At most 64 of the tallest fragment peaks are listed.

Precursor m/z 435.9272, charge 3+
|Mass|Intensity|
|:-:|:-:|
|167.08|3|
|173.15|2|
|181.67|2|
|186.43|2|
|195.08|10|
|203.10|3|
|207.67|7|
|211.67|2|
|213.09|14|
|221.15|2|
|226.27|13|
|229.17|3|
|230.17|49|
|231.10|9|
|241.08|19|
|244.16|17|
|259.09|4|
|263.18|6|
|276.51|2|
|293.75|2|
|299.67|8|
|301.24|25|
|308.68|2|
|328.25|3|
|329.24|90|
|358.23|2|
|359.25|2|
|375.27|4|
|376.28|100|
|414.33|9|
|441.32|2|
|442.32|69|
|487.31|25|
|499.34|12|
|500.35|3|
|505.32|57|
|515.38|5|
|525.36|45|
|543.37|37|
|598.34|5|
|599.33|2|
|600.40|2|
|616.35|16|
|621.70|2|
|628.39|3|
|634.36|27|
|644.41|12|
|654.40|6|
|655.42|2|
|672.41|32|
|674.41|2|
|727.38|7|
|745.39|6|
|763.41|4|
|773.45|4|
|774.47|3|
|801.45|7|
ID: [TMT6plex]-VITEEEK[TMT6plex]
Probability: 98%
Close rivals: none found
Modified residues: a TMT 6/10/11-plex tag on the N-terminus and a TMT 6/10/11-plex tag on K7
Molecular formula: C52[13C]8H102N10[15N]2O19
Precursor error: +0.3 ppm
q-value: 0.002
Observed mass: 1304.760 Da
Fragment assignments: int(TE-CO) 203.10, int(TE-H2O) 213.09, intact tag 230.17, int(TE) 231.10, int(EE-H2O) 241.08, y2-H2O++ 244.16, int(EE) 259.09, a1 301.24, y3-H2O++ 308.68, b1 329.24, y1-NH3 359.25, y1 376.28, a2 414.33, b2 442.32, y2-H2O 487.31, y2 505.32, a3 515.38, b3-H2O 525.36, b3 543.37, y3-H2O 616.35, y3 634.36, a4 644.41, b4-H2O 654.40, b4 672.41, y4-H2O 745.39, y4 763.41, b5 801.45

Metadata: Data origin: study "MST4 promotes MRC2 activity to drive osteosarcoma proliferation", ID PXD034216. The biological material was derived from Homo sapiens. Recorded for this sample: strain: SaOS-2; material: osteosarcoma cells; tmt mix: MST4 overexpression and empty vector control, three replicates each. The proteins had been digested by trypsin. Fragmentation was carried out by HCD, with Orbitrap Fusion as the instrument.